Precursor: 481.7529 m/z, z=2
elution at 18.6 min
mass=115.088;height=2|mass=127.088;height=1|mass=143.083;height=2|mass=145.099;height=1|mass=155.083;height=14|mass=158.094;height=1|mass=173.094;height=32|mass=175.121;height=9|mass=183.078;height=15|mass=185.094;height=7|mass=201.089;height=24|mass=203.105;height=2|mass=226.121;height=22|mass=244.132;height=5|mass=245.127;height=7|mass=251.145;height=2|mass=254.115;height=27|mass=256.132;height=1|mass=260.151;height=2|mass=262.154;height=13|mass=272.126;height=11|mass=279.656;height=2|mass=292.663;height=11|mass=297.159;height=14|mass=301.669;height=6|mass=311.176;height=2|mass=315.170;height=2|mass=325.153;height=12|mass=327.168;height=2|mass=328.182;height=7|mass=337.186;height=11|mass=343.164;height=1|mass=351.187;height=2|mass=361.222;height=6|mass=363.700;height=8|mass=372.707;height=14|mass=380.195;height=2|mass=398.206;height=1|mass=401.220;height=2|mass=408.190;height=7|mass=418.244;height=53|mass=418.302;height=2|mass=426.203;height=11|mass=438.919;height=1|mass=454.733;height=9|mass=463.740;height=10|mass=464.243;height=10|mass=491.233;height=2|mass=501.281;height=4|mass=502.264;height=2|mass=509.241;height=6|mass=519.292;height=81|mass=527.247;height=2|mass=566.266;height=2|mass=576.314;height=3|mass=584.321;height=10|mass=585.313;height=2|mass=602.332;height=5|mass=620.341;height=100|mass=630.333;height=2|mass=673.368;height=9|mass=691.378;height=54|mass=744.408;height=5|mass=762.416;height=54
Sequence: EAAATTGVSR, confident, 99%
Elemental formula: C38H67N13O16; Calculated mass: 961.4829 Da; Error: +8.7 ppm; Matched intensity: 79%; Source protein: Growth/differentiation factor 3 (GDF3, Q9NR23); Protein positions: 59-68; Organism: Homo sapiens; Neutral mass: 961.491 Da
Explained peaks:
| m/z | ion |
|---|---|
| 115.088 | int. AA-CO |
| 143.083 | int. AA |
| 158.094 | y(1)-NH3 |
| 173.094 | a(2) |
| 175.121 | y(1) |
| 183.078 | b(2)-H2O |
| 185.094 | int. TT-H2O |
| 201.089 | b(2) |
| 203.105 | int. TT |
| 244.132 | a(3) |
| 245.127 | y(2)-NH3 |
| 251.145 | y(5)-H2O(2+) |
| 254.115 | b(3)-H2O |
| 260.151 | y(5)(2+) |
| 262.154 | y(2) |
| 272.126 | b(3) |
| 301.669 | y(6)-H2O(2+) |
| 315.170 | a(4) |
| 325.153 | b(4)-H2O |
| 337.186 | y(7)-H2O(2+) |
| 343.164 | b(4) |
| 361.222 | y(3) |
| 372.707 | y(8)-H2O(2+) |
| 401.220 | y(4)-NH3 |
| 418.244 | y(4) |
| 426.203 | b(5)-H2O |
| 501.281 | y(5)-H2O |
| 502.264 | y(5)-NH3 |
| 519.292 | y(5) |
| 527.247 | b(6)-H2O |
| 602.332 | y(6)-H2O |
| 620.341 | y(6) |
| 673.368 | y(7)-H2O |
| 691.378 | y(7) |
| 744.408 | y(8)-H2O |
| 762.416 | y(8) |

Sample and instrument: The material is from Homo sapiens. The protein sample was treated with trypsin for digestion. Fragmentation method: HCD.